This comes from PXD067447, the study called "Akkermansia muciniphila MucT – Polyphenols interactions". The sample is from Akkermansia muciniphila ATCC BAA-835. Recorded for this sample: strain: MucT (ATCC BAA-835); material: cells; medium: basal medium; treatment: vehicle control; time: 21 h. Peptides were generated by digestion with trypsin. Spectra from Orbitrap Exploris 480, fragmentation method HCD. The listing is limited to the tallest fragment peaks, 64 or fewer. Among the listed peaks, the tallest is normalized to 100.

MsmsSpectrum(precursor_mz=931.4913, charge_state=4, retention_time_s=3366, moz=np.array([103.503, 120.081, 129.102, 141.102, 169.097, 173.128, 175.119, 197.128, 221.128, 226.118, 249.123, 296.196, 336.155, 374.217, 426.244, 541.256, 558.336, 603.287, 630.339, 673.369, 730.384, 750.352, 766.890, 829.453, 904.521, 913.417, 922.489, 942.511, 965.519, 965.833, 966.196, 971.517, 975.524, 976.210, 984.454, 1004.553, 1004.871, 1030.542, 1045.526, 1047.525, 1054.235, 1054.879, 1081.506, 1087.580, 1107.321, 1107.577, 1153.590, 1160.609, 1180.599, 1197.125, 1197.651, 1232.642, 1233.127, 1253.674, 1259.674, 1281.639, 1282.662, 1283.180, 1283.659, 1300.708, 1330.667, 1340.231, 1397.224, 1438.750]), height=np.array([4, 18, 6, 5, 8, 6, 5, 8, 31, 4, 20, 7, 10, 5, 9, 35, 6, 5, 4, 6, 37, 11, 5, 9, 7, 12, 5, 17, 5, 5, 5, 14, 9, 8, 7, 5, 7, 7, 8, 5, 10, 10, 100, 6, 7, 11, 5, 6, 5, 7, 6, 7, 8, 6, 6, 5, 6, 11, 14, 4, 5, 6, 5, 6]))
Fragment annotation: 175.119 is y_1 +R, 558.336 is y_5, 673.369 is y_6 +D, 730.384 is y_7 +G, 829.453 is y_8 +V, 1045.526 is y_10 +DT, 1330.667 is y_13 +GDI, 1153.590 is y_22++, 1232.642 is y_24++ +TG, 1030.542 is y_30+++, 1054.235 is y_31+++ +A, 1160.609 is b_12, 1259.674 is b_13 +V, 630.339 is b_13++, 766.890 is b_16++ +TGD, 1197.125 is b_24++, 1283.180 is b_26++ +GD, 1397.224 is b_28++ +ID, 965.519 is b_29+++ +T, 1087.580 is y_21-NH3++, 971.517 is b_20-NH3++, 1438.750 is b_29-H2O++, 120.081 is imm. F
Assignment: TGFSGLARPSSVVTGDLEAILHALGDIDTVGDVNGLR
Probability: 0.90
PTMs: none | Formula: C161H264N46O55 | Calculated monoisotopic mass: 3721.9275 Da | Precursor error: +2.3 ppm | Intensity explained: 30% | Bonds covered: 15 of 36 | Source protein: 2-succinyl-5-enolpyruvyl-6-hydroxy-3-cyclohexene-1-carboxylate synthase (menD, B2UPN5) | Species: Akkermansia muciniphila | Precursor neutral mass: 3721.936 Da | Residues the ladder does not order: T1-L6, R8-V12, T14-G15, L17-L24, G25-D26, V33-L36